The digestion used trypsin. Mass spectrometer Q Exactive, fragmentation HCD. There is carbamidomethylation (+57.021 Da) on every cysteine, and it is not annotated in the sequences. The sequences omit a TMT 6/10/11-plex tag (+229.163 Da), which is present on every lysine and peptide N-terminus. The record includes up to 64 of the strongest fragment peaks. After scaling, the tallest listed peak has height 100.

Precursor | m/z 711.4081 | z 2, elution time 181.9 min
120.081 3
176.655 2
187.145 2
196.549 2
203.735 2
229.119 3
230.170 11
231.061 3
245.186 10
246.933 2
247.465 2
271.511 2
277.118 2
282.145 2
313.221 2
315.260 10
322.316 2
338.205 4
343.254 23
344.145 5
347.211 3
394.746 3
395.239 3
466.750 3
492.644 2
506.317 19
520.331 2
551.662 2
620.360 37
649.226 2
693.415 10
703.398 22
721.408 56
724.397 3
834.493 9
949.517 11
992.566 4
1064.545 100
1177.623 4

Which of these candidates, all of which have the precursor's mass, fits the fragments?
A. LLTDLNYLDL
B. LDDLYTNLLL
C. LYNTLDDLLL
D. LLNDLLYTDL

LYNTLDDLLL, listed as C. Matched b and y ions: 1 for A, 4 for B, 9 for C and 1 for D.

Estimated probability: 0.99
Matched peaks: {"245.19": "y2", "343.25": "b1", "506.32": "b2", "620.36": "b3", "721.41": "b4", "834.49": "b5", "949.52": "b6", "1064.55": "b7", "1177.62": "b8", "703.40": "b4-H2O", "315.26": "a1", "693.42": "a4", "229.12": "internal LD", "231.06": "internal DD", "344.15": "internal LDD", "230.17": "tag ion"}